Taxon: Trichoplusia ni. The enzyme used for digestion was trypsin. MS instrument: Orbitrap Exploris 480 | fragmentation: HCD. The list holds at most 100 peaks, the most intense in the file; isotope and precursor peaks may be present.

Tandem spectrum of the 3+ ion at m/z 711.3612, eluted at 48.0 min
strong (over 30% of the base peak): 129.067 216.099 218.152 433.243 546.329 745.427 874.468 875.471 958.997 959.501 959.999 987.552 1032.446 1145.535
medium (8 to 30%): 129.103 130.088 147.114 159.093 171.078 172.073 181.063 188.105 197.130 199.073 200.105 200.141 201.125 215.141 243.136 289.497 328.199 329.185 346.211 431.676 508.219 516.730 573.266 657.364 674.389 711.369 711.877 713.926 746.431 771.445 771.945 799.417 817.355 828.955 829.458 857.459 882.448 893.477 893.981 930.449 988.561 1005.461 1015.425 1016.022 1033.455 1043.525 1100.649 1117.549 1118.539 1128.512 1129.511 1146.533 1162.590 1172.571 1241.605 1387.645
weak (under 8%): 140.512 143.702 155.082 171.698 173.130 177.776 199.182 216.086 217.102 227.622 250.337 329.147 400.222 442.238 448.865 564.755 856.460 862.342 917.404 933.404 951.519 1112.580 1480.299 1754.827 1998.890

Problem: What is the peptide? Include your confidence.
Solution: TNMEDDRVAILEAQLSQAK
Confidence: almost certain

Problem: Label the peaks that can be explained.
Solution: y1-H2O = 129.103 | y1-NH3 = 130.088 | y1 = 147.114 | a2 = 188.105 | b2-NH3 = 199.073 | AQ internal = 200.105 | y2-H2O = 200.141 | y2-NH3 = 201.125 | LE-CO internal = 215.141 | b2 = 216.099 | b2 M+1 = 217.102 | y2 = 218.152 | LE internal = 243.136 | y3-H2O = 328.199 | EAQ internal = 329.147 | y3-NH3 = 329.185 | y3 = 346.211 | AQLS internal = 400.222 | b7(2+) = 431.676 | y4 = 433.243 | b9-NH3(2+) = 508.219 | b9(2+) = 516.730 | y5 = 546.329 | b10-NH3(2+) = 564.755 | b10(2+) = 573.266 | y6-NH3 = 657.364 | y6 = 674.389 | precursor(3+) = 711.369 | y13(2+) = 713.926 | y7 = 745.427 | y7 M+1 = 746.431 | y14(2+) = 771.445 | y14(2+) M+1 = 771.945 | y15(2+) = 828.955 | y15(2+) M+1 = 829.458 | y8-H2O = 856.460 | b7 = 862.342 | y8 = 874.468 | y8 M+1 = 875.471 | y16(2+) = 893.477 | y16(2+) M+1 = 893.981 | y17(2+) = 958.997 | y17(2+) M+1 = 959.501 | y17(2+) M+2 = 959.999 | y9 = 987.552 | y9 M+1 = 988.561 | b9-NH3 = 1015.425 | y18(2+) = 1016.022 | b9 = 1032.446 | b9 M+1 = 1033.455 | y10 = 1100.649 | b10-NH3 = 1128.512 | b10-NH3 M+1 = 1129.511 | b10 = 1145.535 | b10 M+1 = 1146.533 | b11-NH3 = 1241.605

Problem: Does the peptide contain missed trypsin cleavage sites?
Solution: The missed-cleavage count is 1, with no cut after R7.